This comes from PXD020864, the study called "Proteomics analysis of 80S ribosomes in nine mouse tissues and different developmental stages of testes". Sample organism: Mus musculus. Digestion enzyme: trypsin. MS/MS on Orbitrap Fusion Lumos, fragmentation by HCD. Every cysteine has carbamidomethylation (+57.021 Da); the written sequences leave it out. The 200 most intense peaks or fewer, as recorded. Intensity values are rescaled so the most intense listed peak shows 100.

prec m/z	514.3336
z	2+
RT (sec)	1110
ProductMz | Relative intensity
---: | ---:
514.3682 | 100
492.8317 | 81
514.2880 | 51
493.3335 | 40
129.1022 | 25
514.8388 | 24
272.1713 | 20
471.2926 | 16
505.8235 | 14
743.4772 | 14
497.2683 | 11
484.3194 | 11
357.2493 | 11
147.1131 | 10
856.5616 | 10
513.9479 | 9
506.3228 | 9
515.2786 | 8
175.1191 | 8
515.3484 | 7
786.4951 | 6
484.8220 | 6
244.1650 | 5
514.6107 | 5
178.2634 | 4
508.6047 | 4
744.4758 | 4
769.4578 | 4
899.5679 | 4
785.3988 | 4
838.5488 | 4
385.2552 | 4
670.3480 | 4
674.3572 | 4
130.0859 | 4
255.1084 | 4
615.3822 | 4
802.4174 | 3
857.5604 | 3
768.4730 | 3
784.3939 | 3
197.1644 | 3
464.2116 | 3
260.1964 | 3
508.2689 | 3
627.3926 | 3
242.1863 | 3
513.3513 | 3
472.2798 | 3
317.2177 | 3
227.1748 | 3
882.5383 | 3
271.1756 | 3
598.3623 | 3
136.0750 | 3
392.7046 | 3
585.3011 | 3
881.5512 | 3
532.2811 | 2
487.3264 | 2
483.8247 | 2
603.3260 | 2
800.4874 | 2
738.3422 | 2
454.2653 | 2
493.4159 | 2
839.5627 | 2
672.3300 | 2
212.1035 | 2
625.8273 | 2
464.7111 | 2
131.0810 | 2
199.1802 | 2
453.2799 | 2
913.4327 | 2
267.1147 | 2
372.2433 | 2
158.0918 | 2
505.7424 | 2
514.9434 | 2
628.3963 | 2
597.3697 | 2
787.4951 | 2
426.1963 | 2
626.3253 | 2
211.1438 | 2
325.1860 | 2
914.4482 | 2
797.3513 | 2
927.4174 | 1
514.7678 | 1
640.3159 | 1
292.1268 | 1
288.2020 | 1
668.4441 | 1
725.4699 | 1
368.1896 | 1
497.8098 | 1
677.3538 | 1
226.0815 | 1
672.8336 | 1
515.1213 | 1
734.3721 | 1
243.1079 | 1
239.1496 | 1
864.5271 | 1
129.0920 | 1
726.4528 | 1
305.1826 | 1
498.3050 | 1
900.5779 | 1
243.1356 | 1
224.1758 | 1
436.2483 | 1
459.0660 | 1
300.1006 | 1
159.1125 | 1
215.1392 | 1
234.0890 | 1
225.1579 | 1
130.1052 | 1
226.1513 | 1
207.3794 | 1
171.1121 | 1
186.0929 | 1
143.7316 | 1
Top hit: K(carb)IKQGLGLK
Conf.: medium, 80%
Alternatives: (carb)-KIKQGLGLK, very low, 5%
The site of the modification is ambiguous.
Source protein: Argininosuccinate synthase (Ass1, P16460) | Location: 308-316 | Protein's organism: Mus musculus
Identified fragments (first sequence): y1-H2O 129.1022; prec-NH3++ 505.8235; y7 743.4772; y1 147.1131; y8 856.5616; prec-NH3++ 13C 506.3228; y5++ 244.1650; y7 13C 744.4758; y1-NH3 130.0859; y6 615.3822; y8 13C 857.5604; b7 768.4730; y2 260.1964; y2-H2O 242.1863; y3 317.2177; b4++ 271.1756; b5 598.3623; b8 881.5512; y5 487.3264; y7++ 372.2433; b8-NH3 864.5271; y7-NH3 726.4528; y1-H2O 13C 130.1052